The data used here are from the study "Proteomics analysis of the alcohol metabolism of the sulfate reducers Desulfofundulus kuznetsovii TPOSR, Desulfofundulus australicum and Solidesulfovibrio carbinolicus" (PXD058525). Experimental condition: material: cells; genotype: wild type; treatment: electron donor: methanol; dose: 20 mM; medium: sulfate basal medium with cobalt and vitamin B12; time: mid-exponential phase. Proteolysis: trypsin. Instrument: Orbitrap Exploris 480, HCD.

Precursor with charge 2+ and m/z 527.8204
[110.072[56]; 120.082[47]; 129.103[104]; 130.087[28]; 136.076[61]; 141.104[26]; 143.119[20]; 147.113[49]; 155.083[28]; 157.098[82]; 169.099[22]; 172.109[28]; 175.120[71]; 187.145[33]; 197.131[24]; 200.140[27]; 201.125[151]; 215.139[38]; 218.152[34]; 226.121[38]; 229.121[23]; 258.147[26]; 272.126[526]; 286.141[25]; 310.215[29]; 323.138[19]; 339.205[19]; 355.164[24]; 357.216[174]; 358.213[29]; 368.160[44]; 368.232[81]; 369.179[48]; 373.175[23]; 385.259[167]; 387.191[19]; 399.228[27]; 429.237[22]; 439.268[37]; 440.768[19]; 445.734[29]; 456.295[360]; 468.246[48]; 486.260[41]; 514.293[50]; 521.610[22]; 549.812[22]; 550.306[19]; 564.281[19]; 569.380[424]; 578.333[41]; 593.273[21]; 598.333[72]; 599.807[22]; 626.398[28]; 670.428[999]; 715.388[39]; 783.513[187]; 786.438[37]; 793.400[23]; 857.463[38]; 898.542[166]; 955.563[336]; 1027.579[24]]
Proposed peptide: VGDITLAPIR
How sure: very high, 99%
PTMs: none; Molecular formula: C47H83N13O14; Monoisotopic mass: 1053.6182 Da; Precursor error: +7.6 ppm; Share of listed intensity explained: 74%; Backbone bonds with an ion: 8 of 9; Precursor neutral mass: 1053.626 Da; Residues the ladder does not order: P8-I9
Annotated peaks:
[110.072[56] <?>; 120.082[47] <?>; 129.103[104] <a2>; 130.087[28] <?>; 136.076[61] <?>; 141.104[26] <internal AP-CO>; 143.119[20] <?>; 147.113[49] <?>; 155.083[28] <?>; 157.098[82] <b2>; 169.099[22] <internal AP>; 172.109[28] <?>; 175.120[71] <y1>; 187.145[33] <internal IT-CO>; 197.131[24] <internal IT-H2O>; 200.140[27] <?>; 201.125[151] <internal DI-CO>; 215.139[38] <internal IT>; 218.152[34] <?>; 226.121[38] <?>; 229.121[23] <internal DI>; 258.147[26] <?>; 272.126[526] <b3>; 286.141[25] <internal GDI>; 310.215[29] <?>; 323.138[19] <?>; 339.205[19] <?>; 355.164[24] <?>; 357.216[174] <?>; 358.213[29] <?>; 368.160[44] <?>; 368.232[81] <y3-NH3>; 369.179[48] <?>; 373.175[23] <?>; 385.259[167] <y3>; 387.191[19] <internal GDIT>; 399.228[27] <?>; 429.237[22] <?>; 439.268[37] <y4-NH3>; 440.768[19] <y8-H2O²⁺>; 445.734[29] <?>; 456.295[360] <y4>; 468.246[48] <b5-H2O>; 486.260[41] <b5>; 514.293[50] <?>; 521.610[22] <?>; 549.812[22] <?>; 550.306[19] <?>; 564.281[19] <?>; 569.380[424] <y5>; 578.333[41] <?>; 593.273[21] <?>; 598.333[72] <?>; 599.807[22] <?>; 626.398[28] <?>; 670.428[999] <y6>; 715.388[39] <?>; 783.513[187] <y7>; 786.438[37] <?>; 793.400[23] <?>; 857.463[38] <?>; 898.542[166] <y8>; 955.563[336] <y9>; 1027.579[24] <?>]